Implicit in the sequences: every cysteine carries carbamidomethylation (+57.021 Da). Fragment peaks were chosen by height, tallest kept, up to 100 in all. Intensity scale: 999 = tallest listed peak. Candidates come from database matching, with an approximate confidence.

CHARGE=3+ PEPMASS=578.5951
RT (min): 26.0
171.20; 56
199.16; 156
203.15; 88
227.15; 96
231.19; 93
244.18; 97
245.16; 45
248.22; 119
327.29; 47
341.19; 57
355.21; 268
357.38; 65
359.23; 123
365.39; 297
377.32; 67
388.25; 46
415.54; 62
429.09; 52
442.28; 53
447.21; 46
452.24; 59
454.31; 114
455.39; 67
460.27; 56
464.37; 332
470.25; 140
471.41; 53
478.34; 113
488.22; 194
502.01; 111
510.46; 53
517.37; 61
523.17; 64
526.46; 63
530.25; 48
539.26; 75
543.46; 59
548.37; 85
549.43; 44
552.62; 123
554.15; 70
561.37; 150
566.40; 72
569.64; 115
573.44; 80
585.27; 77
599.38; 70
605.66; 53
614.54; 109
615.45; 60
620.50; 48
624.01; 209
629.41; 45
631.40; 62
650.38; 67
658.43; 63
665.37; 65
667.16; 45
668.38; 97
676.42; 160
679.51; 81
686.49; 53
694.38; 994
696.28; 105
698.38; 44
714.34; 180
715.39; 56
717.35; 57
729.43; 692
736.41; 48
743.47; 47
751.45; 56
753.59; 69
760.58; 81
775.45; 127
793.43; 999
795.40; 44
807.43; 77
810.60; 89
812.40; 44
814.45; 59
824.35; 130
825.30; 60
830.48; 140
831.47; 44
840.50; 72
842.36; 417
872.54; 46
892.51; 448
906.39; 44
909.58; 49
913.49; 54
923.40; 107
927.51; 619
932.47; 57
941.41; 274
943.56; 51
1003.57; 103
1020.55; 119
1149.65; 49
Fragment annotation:
793.43: y7
694.38: y6
892.51: y8
842.36: b8
941.41: b9
624.01: y11^2
488.22: b5
714.34: b7
676.42: y6-H2O
561.37: y5-H2O
470.25: b5-H2O
824.35: b8-H2O
775.45: y7-H2O
359.23: b4 or y3-H2O
248.22: y2
1020.55: y9
478.34: y4
502.01: y9-H2O^2
923.40: b9-H2O
696.28: b7-H2O
1003.57: y9-NH3
244.18: b3
231.19: y2-NH3
810.60: y14^2
679.51: b13^2 or y12-H2O^2
585.27: b6
377.32: y3
341.19: b4-H2O
715.39: b7 isotope
1149.65: y10
Call: GGEDEPEQVVDTTETK
Reliability: 99%
Other contenders: none found
Mods: none
Molecular formula: C70H112N18O33
Theoretical neutral mass: 1732.7639 Da
Error: -0.3 ppm
Matched intensity: 48%
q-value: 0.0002
Measured neutral mass: 1732.763 Da

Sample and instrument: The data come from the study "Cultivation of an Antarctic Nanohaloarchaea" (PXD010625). The sample: run type: fraction series; organism: Candidatus Nanohaloarchaeum antarcticus with Halorubrum lacusprofundi (enrichment co-culture); material: cells (whole cell protein extract); extract: SDS-PAGE gel slice, in-gel trypsin digest; fraction: gel slice 52-95 kDa. The peptides result from digestion with trypsin. Instrument for these spectra: Orbitrap Fusion Lumos. Expect fragment mass errors of up to 0.5 m/z.